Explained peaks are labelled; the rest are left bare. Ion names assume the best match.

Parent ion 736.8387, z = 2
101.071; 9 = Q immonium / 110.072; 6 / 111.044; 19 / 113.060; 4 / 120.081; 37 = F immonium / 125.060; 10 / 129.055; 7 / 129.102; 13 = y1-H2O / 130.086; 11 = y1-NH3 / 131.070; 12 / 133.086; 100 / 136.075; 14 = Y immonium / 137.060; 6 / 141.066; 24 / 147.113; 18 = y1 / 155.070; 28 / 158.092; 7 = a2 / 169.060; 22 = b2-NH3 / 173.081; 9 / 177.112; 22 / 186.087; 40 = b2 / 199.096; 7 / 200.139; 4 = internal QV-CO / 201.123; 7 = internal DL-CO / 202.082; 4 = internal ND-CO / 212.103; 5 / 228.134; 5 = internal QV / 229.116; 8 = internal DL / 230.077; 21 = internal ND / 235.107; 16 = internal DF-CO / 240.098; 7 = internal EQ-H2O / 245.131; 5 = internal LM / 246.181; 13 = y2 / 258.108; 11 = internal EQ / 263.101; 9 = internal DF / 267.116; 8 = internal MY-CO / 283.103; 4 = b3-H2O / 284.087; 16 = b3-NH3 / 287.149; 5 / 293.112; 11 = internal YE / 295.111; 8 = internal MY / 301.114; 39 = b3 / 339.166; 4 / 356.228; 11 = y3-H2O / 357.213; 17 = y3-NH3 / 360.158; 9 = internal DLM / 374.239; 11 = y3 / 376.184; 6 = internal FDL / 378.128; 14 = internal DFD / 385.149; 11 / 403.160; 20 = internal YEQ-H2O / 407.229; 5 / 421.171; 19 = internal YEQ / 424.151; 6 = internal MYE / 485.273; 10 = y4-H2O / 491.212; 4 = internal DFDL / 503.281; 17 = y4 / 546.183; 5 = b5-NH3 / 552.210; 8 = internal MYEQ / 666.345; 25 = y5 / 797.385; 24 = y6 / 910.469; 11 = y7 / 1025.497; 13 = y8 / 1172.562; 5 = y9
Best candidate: ANDFDLMYEQVK
Reliability: 99%
Modified residues: none; Precursor mass error: -1.7 ppm; Explained intensity: 68%; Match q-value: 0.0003; Protein: Phosphoribulokinase, chloroplastic (At1g32060, P25697); Residues: 124-135; Protein's organism: Arabidopsis thaliana; Observed mass: 1471.663 Da; Stretches of unproven order: A1-N2

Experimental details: The analysed material came from Arabidopsis thaliana. Recorded for this sample: genotype: FER-GFP transgenic; treatment: FER-GFP pull-down. enzyme=trypsin. Mass spectrometer: Q Exactive Plus. Fragmentation method: HCD.